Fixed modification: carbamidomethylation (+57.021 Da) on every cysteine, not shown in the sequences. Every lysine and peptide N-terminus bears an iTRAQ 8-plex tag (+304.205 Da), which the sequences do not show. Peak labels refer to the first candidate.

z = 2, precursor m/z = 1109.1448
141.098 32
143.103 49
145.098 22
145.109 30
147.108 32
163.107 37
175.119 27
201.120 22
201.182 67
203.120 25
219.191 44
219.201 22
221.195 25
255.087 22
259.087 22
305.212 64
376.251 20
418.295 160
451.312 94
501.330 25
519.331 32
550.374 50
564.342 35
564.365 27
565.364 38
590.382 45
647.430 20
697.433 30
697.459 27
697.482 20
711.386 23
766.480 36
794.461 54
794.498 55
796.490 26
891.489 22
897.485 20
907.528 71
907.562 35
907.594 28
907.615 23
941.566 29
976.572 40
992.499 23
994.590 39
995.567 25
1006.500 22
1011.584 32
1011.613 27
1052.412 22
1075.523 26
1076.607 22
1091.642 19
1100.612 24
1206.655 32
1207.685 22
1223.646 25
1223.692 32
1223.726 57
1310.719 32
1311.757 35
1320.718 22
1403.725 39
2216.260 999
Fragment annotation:
451.312 → y1
697.459 → y3
1011.613 → y6
1223.692 → y8
1310.719 → y9
418.295 → b1
590.382 → b3
794.461 → b5
907.562 → b6
994.590 → b7
1091.642 → b8
1206.655 → b9
1320.718 → b10
891.489 → y14-18^2
501.330 → b2-18
976.572 → b7-18
1403.725 → b11-18
766.480 → a5
1100.612 → precursor-17^2
305.212 → cleaved tag
Candidate sequences:
1) ITAGFISPDNTVFVK	99%
Chemical formula: C89[13C]14H165N23[15N]2O28; Monoisotopic mass: 2216.2666 Da; Precursor mass error: +3.8 ppm; Cleavages seen: 10 of 14; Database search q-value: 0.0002; Neutral mass: 2216.275 Da; Order not shown by the fragments: T2-A3, G4-F5, T11-V12, F13-V14

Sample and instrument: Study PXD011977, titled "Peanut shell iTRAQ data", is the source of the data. The sample under study is from Arachis hypogaea. Sample conditions: run type: fraction series; material: shell; extract: high-pH reversed-phase peptide fraction; itraq channels: mixed treatment conditions. Peptides were produced with trypsin as the protease. Which instrument? TripleTOF 5600.